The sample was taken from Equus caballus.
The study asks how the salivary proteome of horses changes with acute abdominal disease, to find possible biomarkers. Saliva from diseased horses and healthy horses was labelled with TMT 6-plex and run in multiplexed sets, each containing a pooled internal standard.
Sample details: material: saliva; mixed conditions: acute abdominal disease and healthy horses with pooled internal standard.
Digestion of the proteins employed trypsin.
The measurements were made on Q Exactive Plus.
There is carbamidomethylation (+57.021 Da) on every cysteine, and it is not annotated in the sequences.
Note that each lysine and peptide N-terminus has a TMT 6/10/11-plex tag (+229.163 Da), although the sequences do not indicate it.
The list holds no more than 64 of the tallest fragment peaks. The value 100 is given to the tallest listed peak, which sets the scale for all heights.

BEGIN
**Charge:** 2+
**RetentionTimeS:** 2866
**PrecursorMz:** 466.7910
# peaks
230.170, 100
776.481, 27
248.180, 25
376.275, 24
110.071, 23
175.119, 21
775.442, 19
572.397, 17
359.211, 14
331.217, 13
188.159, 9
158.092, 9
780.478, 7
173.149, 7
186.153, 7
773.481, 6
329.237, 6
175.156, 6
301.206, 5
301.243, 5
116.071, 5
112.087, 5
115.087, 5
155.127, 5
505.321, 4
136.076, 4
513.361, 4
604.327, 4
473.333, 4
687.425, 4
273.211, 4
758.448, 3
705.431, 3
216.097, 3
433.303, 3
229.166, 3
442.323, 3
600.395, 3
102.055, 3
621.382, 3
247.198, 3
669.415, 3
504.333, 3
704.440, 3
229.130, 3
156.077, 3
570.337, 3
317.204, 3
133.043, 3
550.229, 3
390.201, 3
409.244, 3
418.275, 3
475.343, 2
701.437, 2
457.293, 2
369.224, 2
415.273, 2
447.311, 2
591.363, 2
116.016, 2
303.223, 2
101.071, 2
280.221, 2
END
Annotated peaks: y1 +R at 175.119, b1 +V at 329.237, b2 +L at 442.323, b3 +A at 513.361, b4 +S at 600.395, b5 +S at 687.425, y1-NH3 at 158.092, y2-NH3 at 229.130, b5-H2O at 669.415, a1 at 301.243, a4 at 572.397, imm R-NH3 at 112.087, cleaved tag at 230.170
Likeliest peptide: VLASSAR [80%]
Neutral mass: 931.567 Da